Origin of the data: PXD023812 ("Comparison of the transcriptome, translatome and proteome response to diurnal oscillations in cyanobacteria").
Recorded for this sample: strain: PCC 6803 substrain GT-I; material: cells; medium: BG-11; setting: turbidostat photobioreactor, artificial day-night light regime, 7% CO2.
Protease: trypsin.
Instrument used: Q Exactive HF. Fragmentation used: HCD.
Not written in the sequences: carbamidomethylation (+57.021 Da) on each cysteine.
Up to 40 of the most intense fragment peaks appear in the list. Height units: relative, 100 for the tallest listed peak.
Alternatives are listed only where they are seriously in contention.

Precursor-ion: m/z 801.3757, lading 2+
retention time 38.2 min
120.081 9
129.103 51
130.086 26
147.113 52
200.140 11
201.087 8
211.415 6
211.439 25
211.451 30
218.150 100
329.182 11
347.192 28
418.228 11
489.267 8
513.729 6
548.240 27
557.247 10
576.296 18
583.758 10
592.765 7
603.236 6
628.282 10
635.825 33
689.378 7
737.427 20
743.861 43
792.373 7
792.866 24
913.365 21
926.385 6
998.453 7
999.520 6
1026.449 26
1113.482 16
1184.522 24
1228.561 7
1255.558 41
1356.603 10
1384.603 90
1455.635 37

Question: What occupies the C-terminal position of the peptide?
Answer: That is lysine (K).

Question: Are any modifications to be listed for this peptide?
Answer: Modifications to report: none.

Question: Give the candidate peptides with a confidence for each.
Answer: DTDRDYFLSAAEAK
Confidence: 99%
Alternative assignments: n/a

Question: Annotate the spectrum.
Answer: 147.113 [y1 +K], 218.150 [y2 +A], 347.192 [y3 +E], 418.228 [y4 +A], 489.267 [y5 +A], 576.296 [y6 +S], 689.378 [y7 +L], 999.520 [y9 +YF], 635.825 [y11 2+ +RD], 743.861 [y13 2+ +TD], 603.236 [b5], 913.365 [b7 +YF], 1026.449 [b8 +L], 513.729 [b8 2+], 1113.482 [b9 +S], 557.247 [b9 2+], 1184.522 [b10 +A], 592.765 [b10 2+], 1255.558 [b11 +A], 628.282 [b11 2+], 1384.603 [b12 +E], 1455.635 [b13 +A], 129.103 [y1-H2O], 130.086 [y1-NH3], 200.140 [y2-H2O], 329.182 [y3-H2O], 548.240 [b9-H2O 2+], 583.758 [b10-H2O 2+], 998.453 [a8], 1356.603 [a12], 792.373 [precursor-H2O 2+], 792.866 [precursor-NH3 2+], 201.087 [internal-AE], 120.081 [imm(F)]